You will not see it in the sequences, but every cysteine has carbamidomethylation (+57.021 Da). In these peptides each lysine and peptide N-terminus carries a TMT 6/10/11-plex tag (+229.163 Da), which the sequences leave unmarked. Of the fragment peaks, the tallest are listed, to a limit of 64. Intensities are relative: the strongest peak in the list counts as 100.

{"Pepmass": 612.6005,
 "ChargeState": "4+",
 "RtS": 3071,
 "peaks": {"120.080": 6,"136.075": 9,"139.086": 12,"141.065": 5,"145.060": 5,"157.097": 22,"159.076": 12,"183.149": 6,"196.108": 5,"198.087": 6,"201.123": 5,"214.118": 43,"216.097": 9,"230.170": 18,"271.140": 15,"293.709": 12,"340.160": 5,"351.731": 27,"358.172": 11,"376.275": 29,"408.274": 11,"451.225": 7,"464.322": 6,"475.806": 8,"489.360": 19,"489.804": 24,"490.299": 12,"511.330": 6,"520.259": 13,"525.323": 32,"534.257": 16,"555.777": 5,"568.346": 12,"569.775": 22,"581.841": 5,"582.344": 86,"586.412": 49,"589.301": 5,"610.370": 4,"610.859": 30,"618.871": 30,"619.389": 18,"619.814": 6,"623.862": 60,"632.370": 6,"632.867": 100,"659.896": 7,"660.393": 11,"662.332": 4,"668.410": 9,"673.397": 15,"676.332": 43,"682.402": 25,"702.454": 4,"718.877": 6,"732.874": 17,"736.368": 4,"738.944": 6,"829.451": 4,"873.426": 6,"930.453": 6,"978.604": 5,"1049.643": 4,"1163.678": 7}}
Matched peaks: [(120.080, "F immonium"), (230.170, "intact tag"), (293.709, "y3++"), (376.275, "y1"), (451.225, "b10+++"), (489.360, "y2"), (534.257, "b7++"), (569.775, "b8++"), (586.412, "y3"), (589.301, "b3"), (676.332, "b10++"), (732.874, "b11++"), (736.368, "b4"), (873.426, "b5"), (930.453, "b6")]
Best candidate: TEEFHGHAVNLLGNLPLK [0.99]
PTMs: only the fixed ones | Formula: C106[13C]8H181N27[15N]2O30 | Calculated monoisotopic mass: 2446.3738 Da | Precursor error: -0.4 ppm | Share of listed intensity explained: 25% | Organism: Homo sapiens | Order not fixed by the main ion series: T1-E3, V9-N10, L12-L15

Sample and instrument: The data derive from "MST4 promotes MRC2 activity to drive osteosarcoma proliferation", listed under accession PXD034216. The specimen is from Homo sapiens. Proteolytic enzyme: trypsin. The measurements used Orbitrap Fusion as the mass spectrometer and HCD for fragmentation.